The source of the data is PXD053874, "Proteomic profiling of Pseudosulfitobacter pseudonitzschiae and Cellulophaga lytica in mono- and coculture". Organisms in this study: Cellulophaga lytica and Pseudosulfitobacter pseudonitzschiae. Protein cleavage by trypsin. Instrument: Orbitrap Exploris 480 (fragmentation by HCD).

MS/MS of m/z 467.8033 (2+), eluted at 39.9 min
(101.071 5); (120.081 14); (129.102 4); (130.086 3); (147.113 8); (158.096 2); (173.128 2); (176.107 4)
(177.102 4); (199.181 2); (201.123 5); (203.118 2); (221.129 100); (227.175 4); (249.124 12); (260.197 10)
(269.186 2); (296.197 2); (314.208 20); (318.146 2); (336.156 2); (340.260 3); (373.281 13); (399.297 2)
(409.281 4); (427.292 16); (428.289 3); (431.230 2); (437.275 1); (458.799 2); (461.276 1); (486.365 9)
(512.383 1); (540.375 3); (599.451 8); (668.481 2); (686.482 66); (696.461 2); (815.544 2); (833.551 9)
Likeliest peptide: TFSLILLK
Estimated confidence: 0.99
Alternatives: none
Modified residues: none
Calculated mass: 933.5899 Da
Precursor mass error: +2.3 ppm
Bonds covered: 7 of 7
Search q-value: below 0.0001
Protein match: Uncharacterized protein (Celly_1163, F0RG25)
Residues: 119-126
Taxon: Cellulophaga lytica
Measured neutral mass: 933.592 Da
Peak identities:
y_1	147.113
y_2	260.197
y_3	373.281
y_4	486.365
y_5	599.451
y_6	686.482
y_7	833.551
b_2	249.124
b_3	336.156
y_1-H2O	129.102
y_1-NH3	130.086
y_7-H2O	815.544
b_3-H2O	318.146
b_4-H2O	431.230
a_2	221.129
parent-H2O++	458.799
internal SL-CO	173.128
internal LI-CO	199.181
internal SL	201.123
internal LI	227.175
internal SLI-H2O	296.197
internal SLI	314.208
internal LIL	340.260
internal SLIL	427.292
internal FSLI	461.276
imm. F	120.081